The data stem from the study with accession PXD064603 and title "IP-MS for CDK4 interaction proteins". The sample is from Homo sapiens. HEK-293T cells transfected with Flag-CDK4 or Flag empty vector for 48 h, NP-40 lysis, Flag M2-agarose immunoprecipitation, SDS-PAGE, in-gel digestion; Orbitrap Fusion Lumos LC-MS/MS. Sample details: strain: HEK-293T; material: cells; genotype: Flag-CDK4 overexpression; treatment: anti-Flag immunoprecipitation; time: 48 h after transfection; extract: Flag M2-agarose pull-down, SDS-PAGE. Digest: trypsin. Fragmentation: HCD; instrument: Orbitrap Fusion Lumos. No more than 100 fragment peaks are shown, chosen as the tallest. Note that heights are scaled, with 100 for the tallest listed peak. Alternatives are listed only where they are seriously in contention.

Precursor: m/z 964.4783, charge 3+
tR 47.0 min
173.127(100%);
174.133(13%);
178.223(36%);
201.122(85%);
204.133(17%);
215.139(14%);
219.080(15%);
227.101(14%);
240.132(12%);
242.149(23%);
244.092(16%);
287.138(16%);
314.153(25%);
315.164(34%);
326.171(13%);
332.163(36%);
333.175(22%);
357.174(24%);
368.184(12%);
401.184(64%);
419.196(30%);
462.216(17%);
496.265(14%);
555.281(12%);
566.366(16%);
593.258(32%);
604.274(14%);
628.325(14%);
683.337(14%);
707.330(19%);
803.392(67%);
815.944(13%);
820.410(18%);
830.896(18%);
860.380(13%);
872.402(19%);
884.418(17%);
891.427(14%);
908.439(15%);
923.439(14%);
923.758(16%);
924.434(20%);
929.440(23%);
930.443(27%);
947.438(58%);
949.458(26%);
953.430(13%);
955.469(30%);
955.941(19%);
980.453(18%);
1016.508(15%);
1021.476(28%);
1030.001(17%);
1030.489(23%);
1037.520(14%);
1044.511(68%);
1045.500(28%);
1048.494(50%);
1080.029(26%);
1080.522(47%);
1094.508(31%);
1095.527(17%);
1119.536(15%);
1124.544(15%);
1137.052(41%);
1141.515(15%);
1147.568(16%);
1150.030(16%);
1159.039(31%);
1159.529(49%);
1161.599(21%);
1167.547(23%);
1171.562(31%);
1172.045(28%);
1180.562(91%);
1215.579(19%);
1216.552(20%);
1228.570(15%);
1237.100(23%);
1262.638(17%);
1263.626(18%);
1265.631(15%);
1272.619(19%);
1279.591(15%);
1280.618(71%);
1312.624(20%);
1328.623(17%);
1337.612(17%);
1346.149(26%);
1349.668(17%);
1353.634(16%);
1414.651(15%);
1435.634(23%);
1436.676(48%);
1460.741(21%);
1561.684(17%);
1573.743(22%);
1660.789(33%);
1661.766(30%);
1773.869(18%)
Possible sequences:
* SLMSISNAGSGLLSHSSTLTGSPIMEE[Carbamidomethyl]K: 60%
* SLMSISNAGSGLLSHSSTLTGSPIMEEK[Carbamidomethyl]: 15%
Same sequence; the site is what is uncertain.
Observed mass: 2890.413 Da
Fragment assignments (first sequence):
* 173.13 = a2
* 1180.56 = y23++
* 201.12 = b2
* 1280.62 = y25++
* 1044.51 = y20++
* 803.39 = y6
* 401.18 = b4-H2O
* 947.44 = y8
* 1048.49 = y9
* 1436.68 = y13
* 1080.52 = y21++ 13C
* 1137.05 = y22++
* 332.16 = b3
* 315.16 = y2-H2O
* 1660.79 = y15
* 593.26 = y4
* 1171.56 = y23-H2O++
* 419.20 = b4
* 1172.05 = y23-NH3++
* 930.44 = b10-H2O
* 1080.03 = y21++
* 1346.15 = y26++
* 314.15 = b3-H2O
* 1237.10 = y24++
* 1030.49 = y9-H2O
* 929.44 = y8-H2O
* 333.18 = y2
* 1573.74 = y14
* 1161.60 = y10
* 872.40 = y7-H2O
* 830.90 = y15++
* 1773.87 = y16
* 1262.64 = y11
* 462.22 = y3
* 1349.67 = y12
* 219.08 = int(MS)
* 215.14 = int(TL)